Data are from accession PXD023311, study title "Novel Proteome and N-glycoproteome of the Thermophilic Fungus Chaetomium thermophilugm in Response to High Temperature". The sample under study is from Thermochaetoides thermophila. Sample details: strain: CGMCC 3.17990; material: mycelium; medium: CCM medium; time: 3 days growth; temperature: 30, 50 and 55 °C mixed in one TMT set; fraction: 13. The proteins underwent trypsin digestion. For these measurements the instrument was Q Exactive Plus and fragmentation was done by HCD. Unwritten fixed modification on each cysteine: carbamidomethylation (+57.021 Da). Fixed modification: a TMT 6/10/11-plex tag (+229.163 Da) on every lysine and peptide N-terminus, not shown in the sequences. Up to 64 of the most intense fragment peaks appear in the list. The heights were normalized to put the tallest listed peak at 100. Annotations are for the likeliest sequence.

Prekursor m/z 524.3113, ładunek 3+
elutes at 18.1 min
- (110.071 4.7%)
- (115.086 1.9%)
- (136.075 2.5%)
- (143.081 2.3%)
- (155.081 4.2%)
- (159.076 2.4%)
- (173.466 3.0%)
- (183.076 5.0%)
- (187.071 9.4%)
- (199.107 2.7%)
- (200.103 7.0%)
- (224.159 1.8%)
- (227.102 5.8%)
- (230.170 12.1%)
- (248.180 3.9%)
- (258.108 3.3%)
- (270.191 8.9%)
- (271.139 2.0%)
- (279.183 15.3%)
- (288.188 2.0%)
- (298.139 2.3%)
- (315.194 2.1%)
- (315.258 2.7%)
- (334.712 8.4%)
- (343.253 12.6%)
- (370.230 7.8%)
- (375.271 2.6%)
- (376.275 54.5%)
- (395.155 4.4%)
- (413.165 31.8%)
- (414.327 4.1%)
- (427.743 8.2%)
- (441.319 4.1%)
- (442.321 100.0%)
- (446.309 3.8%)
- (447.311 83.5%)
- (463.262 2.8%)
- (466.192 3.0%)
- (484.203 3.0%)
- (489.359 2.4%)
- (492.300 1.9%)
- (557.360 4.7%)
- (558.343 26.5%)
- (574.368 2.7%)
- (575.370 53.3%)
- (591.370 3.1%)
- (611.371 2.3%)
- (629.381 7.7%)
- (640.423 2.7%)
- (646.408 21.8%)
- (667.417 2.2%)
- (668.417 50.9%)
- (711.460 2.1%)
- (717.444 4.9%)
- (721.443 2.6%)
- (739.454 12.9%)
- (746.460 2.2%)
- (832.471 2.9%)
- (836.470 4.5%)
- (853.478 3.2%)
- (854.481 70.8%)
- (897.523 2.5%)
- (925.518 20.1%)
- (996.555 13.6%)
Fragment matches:
442.321,b2
447.311,y2
854.481,b6
376.275,y1
575.370,y3
668.417,b4
413.165,int PEAD
558.343,y3-NH3
646.408,y4
925.518,b7
996.555,b8
739.454,b5
343.253,b1
230.170,intact tag
187.071,int AD
629.381,y4-NH3
200.103,int AQ
227.102,int PE
717.444,y5
557.360,y3-H2O
836.470,b6-H2O
414.327,a2
258.108,int ADA
484.203,int PEADA
832.471,y6
199.107,int PE-CO
315.258,a1
640.423,a4
721.443,b5-H2O
897.523,a7
159.076,int AD-CO
143.081,int AA
298.139,int PEA
711.460,a5
315.194,y4-NH3 2+
288.188,y3 2+
271.139,int AAQ
115.086,int AA-CO
224.159,y2 2+
Peptide call: LVPEADAAQAK (99%)
Chemical formula: C64[13C]8H121N15[15N]2O21
Calculated mass: 1569.9132 Da
Bond coverage: 9 of 10
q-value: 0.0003
Taxon: Chaetomium thermophilum
Observed mass: 1569.912 Da